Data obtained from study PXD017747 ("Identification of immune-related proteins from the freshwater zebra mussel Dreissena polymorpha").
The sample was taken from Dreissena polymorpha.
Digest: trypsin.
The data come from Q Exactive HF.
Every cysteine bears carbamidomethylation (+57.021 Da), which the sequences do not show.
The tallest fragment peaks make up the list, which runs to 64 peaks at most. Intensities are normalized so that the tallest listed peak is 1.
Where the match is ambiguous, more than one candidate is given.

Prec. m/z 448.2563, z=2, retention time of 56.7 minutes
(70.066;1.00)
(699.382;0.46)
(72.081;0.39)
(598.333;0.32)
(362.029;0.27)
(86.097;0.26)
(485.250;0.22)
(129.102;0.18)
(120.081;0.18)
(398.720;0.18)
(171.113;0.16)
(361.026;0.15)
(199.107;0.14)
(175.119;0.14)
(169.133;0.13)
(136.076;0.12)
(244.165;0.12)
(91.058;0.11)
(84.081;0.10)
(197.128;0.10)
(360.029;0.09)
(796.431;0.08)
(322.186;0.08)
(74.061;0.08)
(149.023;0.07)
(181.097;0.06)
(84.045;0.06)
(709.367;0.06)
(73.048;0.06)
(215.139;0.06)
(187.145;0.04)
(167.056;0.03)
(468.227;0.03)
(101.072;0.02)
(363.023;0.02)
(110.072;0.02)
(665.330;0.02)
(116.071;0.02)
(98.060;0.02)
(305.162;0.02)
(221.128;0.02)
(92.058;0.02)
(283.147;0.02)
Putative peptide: VPTIYFR
Conf.: 75%
Runners-up: VPTLYFR (confidence 25%)
The I/L forms fit the peaks equally well.
Ions assigned, assuming the first: 70.066 [immonium P] | 72.081 [immonium V] | 74.061 [immonium T] | 86.097 [immonium L/I] | 120.081 [immonium F] | 136.076 [immonium Y] | 169.133 [a2+] | 171.113 [PT-CO internal] | 175.119 [y1+] | 181.097 [PT-H2O internal] | 187.145 [TI-CO internal] | 197.128 [b2+] | 199.107 [PT internal] | 215.139 [TI internal] | 305.162 [y2-NH3+] | 322.186 [y2+] | 398.720 [y6++] | 468.227 [y3-NH3+] | 485.250 [y3+] | 598.333 [y4+] | 699.382 [y5+] | 796.431 [y6+]